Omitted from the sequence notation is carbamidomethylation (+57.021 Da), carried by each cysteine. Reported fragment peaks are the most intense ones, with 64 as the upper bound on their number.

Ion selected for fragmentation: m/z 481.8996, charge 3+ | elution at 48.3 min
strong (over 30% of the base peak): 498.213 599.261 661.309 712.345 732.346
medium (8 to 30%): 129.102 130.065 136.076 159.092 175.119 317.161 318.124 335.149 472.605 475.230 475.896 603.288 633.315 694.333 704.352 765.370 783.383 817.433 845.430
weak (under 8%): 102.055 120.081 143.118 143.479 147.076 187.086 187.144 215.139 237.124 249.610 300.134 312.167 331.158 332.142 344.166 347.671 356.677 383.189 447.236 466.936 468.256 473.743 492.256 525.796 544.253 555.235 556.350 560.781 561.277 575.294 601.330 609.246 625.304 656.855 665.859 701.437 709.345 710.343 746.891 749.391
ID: [+26.0157]-REYWALTYCR
Est. probability: 0.80
Other contenders: -
Neutral mass: 1442.677 Da
Interpreted peaks: {"y4": 599.261, "b5": 732.346, "y3": 498.213, "y5": 712.345, "b4": 661.309, "a5": 704.352, "b3": 475.230, "imm(W)": 159.092, "b6": 845.430, "p-H2O 3+": 475.896, "y2": 335.149, "y5-H2O": 694.333, "y1": 175.119, "y6": 783.383, "a4": 633.315, "y2-NH3": 318.124, "y6-H2O": 765.370, "a6": 817.433, "imm(Y)": 136.076, "a3": 447.236, "b4 2+": 331.158, "y4 2+": 300.134, "y5-H2O 2+": 347.671, "imm(E)": 102.055, "b7 2+": 473.743, "b2": 312.167, "int LT": 215.139, "int LT-CO": 187.144, "y3 2+": 249.610, "y6-H2O 2+": 383.189, "y5 2+": 356.677}

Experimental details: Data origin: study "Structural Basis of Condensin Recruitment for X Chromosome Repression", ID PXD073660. Organism(s): Caenorhabditis elegans. Conditions of this sample: treatment: BS3 cross-linking; dose: 0.5 mM BS3; extract: in-gel trypsin digest of cross-linked bands. Cleavage enzyme: trypsin. These spectra were measured on Orbitrap Ascend.